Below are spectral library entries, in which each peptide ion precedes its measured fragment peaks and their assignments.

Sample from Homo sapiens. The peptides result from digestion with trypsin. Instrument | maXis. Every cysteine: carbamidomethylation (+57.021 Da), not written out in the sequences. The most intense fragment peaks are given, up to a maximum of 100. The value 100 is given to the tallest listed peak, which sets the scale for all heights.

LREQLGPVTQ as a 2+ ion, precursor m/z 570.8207
248.128:19 y2+
267.139:3
323.132:4
342.197:5
343.716:4
357.208:5
366.182:4
385.253:6
399.223:4
401.218:4
401.489:5
402.653:3
406.723:5
415.164:5
421.211:7
424.176:5
426.239:6 y4-H2O+
444.245:9 y4+
447.261:8 b8++
463.188:3
469.196:21
489.771:9
491.205:23
501.264:13 y5+
502.274:19
527.283:18
561.272:14
562.744:11
584.318:7
600.340:9
606.309:4
610.318:14
612.388:12
629.324:6
635.674:4
640.378:57 b5+
643.315:3
653.879:5
657.359:3
664.305:4
666.435:4
669.403:12 a6+
675.345:4
680.372:7 b6-NH3+
697.396:69 b6+
718.323:4
727.372:5
738.868:4
744.346:8
756.388:11
761.337:3
767.333:4
778.430:7
780.422:12
787.346:4
794.447:11 b7+
822.722:4
828.447:5
830.473:5
836.448:3
838.517:4
842.316:11
853.455:6 y8-H2O+
865.526:72 a8+
867.442:9
876.487:19 b8-NH3+
881.502:4
885.475:9
893.519:100 b8+
897.510:4
899.438:4
906.496:3
915.485:6
924.939:4
927.438:5
941.480:6
945.481:4
950.544:7
959.538:13
963.427:19
965.427:19
966.575:15 a9+
968.574:5
976.559:16 b9-H2O+
984.462:18
993.572:22
994.430:3
994.572:48 b9+
996.559:3
997.505:4
1018.395:25
1028.527:5
1061.440:32
1078.425:50
1096.432:66
1104.463:29
1122.619:41
1139.510:36
1141.494:52
1429.762:10
Match probability: 0.98

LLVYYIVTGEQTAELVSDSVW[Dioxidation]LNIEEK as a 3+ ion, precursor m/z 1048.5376
269.811:3
293.163:3
326.243:5 b3+
387.188:3 y3-H2O+
405.200:12 y3+
415.218:5 internal TAEL
426.202:5 internal VYY
440.242:10
443.299:4
446.210:3
487.217:3
489.320:6
495.266:3
510.280:9
512.291:4
515.287:3
518.267:6
539.295:5
575.282:3 y9++
602.391:3
604.309:4
607.235:5
615.296:3 y5-NH3+
616.271:7
619.367:4
624.378:8 a5+
632.327:35 y5+
638.373:8
652.372:13 b5+
666.384:4
667.304:6 y11-H2O++
676.327:3 y11++
680.370:3
681.876:7
693.320:4
711.336:3
717.291:6
718.305:16
729.342:8
745.411:19 y6+
751.453:6
765.453:34 b6+
782.246:3
815.766:6
816.369:6
828.429:8
830.404:8
852.489:3
864.527:12 b7+
868.497:3
896.991:5
902.458:3
929.457:10
963.478:22 y7+
965.499:9
966.560:10
990.125:4
1012.431:12
1020.538:3
1022.548:4
1062.036:4
1062.553:6 y8+
1123.633:3
1140.540:4 y20++
1149.580:8 y9+
1205.833:3
1207.591:3
1223.707:4
1237.618:7 y22-H2O++
1246.636:3 y22++
1247.583:6 y10-NH3+
1255.592:3
1264.597:27 y10+
1280.698:3
1299.619:3
1304.655:3
1333.614:2 y11-H2O+
1351.642:34 y11+
1380.762:5 b12+
1432.694:4 y12-H2O+
1433.739:14 b13-H2O+
1450.704:6 y12+
1468.769:4
1480.559:3
1482.913:3
1483.916:4
1484.906:5
1503.005:4
1563.782:4 y13+
1580.838:8 b14+
1693.863:15
1748.820:3
2020.082:5
2092.903:7
2094.248:100
2100.184:7
2162.023:7 y19-NH3+
2655.265:4 y23+
3114.395:6
3784.037:6
Match probability: 0.90

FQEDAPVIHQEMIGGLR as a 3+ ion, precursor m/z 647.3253
242.079:3
276.135:8 b2+
284.124:2 internal DAP
356.099:2
365.488:4
372.742:4
383.200:3
390.253:3
402.253:10 y4+
405.181:10 b3+
412.725:4
427.149:5
462.202:2
466.228:3
468.555:4
487.245:3
489.174:3
494.142:3
496.283:4
500.052:3
512.236:3
515.335:4 y5+
519.265:4 b9++
520.200:5 b4+
521.268:4
538.301:4
562.315:3
564.283:3
573.325:3
576.642:2
577.811:2
585.320:3
586.644:5
587.029:5
591.016:3
591.238:5 b5+
592.306:15
592.632:6
609.329:8
630.644:6
635.993:5
641.650:12 precursor-NH3+++
642.319:4
643.056:12
643.311:14
651.549:4
678.343:4
696.365:8
698.935:5
704.365:5
705.030:2
738.358:2
740.034:2
742.906:3
749.386:2
765.613:3
770.719:8
771.426:3
775.398:14 y7+
777.411:3
778.364:3
782.049:3
788.363:3
799.341:2
810.408:2
823.921:4 y15-H2O++
824.416:13 y15-NH3++
834.420:7
849.917:3
868.419:3
888.947:9
896.962:6 y16++
903.478:14 y8+
924.958:3
955.442:3
959.417:3
972.558:3
993.414:2
995.411:2
1013.480:6
1040.528:27 y9+
1108.625:2
1152.612:4
1155.621:5
1221.577:2
1295.641:25
1349.742:100 y12+
1350.809:3
1420.778:50 y13+
1472.818:8
1487.678:3
1535.830:38 y14+
1648.836:3
1664.841:98 y15+
1774.841:6
1792.889:8 y16+
1793.939:8
1922.935:44
1939.964:72
2284.175:10
Match probability: 0.95